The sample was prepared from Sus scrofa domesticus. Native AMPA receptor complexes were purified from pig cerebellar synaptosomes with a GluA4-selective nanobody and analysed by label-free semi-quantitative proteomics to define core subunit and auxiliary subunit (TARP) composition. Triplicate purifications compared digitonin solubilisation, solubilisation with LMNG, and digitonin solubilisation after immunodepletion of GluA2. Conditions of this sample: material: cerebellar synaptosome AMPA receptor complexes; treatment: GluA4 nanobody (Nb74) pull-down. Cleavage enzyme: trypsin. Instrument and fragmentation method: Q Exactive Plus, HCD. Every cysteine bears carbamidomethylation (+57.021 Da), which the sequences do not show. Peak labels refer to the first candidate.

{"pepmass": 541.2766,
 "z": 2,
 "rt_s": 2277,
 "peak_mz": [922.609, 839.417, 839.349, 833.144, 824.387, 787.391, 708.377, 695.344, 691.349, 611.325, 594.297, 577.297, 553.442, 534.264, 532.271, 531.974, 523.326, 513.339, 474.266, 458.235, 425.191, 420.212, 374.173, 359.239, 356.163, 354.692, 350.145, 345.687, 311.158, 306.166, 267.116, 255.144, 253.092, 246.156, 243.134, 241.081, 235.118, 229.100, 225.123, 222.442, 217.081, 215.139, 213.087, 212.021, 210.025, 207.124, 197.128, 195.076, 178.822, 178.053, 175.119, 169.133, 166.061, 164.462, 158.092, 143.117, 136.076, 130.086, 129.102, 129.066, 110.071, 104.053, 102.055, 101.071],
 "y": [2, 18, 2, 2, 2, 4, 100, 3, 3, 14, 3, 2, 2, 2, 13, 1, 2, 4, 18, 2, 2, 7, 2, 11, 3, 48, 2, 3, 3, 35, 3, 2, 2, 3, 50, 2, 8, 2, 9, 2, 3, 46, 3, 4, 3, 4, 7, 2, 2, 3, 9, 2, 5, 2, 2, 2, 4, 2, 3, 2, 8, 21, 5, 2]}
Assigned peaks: 102.055 -> a1 | 104.053 -> immonium M | 110.071 -> immonium H | 158.092 -> y1-NH3 | 175.119 -> y1 | 207.124 -> PH-CO internal | 215.139 -> a2 | 225.123 -> b2-H2O | 229.100 -> MP internal | 235.118 -> PH internal | 243.134 -> b2 | 246.156 -> y2 | 253.092 -> HD internal | 306.166 -> y5²⁺ | 345.687 -> y6-H2O²⁺ | 350.145 -> PHD internal | 354.692 -> y6²⁺ | 356.163 -> b3-H2O | 359.239 -> y3 | 374.173 -> b3 | 420.212 -> y7²⁺ | 474.266 -> y4 | 532.271 -> precursor-H2O²⁺ | 534.264 -> PHDLA internal | 594.297 -> y5-NH3 | 611.325 -> y5 | 691.349 -> y6-NH3 | 708.377 -> y6 | 839.417 -> y7
Peptide: ELMPHDLAR 99%
Modifications: none | Calculated monoisotopic mass: 1080.5386 Da | Mass error: +0.0 ppm | Bond coverage: 7 of 8 | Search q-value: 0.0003 | Stretches of unproven order: E1-L2